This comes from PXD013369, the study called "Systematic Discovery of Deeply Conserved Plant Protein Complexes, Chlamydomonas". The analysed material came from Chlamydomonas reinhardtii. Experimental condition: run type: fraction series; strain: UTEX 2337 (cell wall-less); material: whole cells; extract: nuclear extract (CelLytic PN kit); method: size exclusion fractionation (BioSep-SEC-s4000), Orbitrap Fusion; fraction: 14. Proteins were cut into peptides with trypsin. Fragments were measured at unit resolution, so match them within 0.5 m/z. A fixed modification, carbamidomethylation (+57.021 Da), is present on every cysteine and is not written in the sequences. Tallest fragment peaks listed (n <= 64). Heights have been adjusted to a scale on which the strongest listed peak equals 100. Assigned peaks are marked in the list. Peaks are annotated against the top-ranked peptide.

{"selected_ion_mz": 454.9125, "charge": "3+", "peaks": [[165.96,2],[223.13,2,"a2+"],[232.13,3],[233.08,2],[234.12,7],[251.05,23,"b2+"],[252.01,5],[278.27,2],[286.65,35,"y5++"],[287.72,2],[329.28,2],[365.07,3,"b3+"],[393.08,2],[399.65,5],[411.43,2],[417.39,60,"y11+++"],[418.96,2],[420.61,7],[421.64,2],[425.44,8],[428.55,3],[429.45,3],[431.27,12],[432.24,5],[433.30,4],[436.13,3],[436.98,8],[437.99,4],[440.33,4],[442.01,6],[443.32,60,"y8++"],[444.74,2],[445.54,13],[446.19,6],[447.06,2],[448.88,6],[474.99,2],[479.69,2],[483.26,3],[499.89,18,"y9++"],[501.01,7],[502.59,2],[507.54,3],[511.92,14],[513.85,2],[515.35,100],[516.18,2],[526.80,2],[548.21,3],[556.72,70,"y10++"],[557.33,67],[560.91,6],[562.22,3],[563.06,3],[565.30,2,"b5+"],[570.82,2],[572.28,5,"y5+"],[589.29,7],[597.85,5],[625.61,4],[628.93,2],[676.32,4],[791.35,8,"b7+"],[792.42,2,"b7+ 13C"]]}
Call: LHNLSPEPGSRR
Estimated confidence: 99%
Alternatives: none found
Monoisotopic mass: 1361.7164 Da; Precursor mass error: -0.5 ppm; Matched intensity: 43%; Cleavages seen: 6 of 11; Source protein: Large ribosomal subunit protein uL15/eL18 domain-containing protein (CHLRE_14g612450v5, A0A2K3CXF2); Protein positions: 34-45; Order not fixed by the main ion series: P6-E7, P8-R12